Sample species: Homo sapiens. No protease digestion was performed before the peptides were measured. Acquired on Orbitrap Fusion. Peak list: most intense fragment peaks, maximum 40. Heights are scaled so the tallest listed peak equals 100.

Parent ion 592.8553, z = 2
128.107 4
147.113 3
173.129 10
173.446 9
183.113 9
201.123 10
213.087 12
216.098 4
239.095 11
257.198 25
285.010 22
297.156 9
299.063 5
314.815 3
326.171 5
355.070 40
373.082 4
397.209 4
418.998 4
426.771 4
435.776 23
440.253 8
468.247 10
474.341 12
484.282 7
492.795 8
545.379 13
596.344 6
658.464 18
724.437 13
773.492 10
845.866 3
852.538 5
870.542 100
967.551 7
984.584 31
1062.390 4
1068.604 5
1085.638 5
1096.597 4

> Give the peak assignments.
147.113 is y1 | 474.341 is y4 | 545.379 is y5 | 658.464 is y6 | 773.492 is y7 | 870.542 is y8 | 435.776 is y8++ | 984.584 is y9 | 492.795 is y9++ | 1085.638 is y10 | 201.123 is b2 | 257.198 is y2-H2O | 852.538 is y8-H2O | 426.771 is y8-H2O++ | 967.551 is y9-NH3 | 484.282 is y9-NH3++ | 1068.604 is y10-NH3 | 183.113 is b2-H2O | 297.156 is b3-H2O | 173.129 is a2 | 213.087 is internal PD | 216.098 is internal TN | 326.171 is internal PDI | 397.209 is internal PDIA | 468.247 is internal PDIAA | 596.344 is internal PDIAAK

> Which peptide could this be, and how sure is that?
* VTNPDIAAKKK: 99%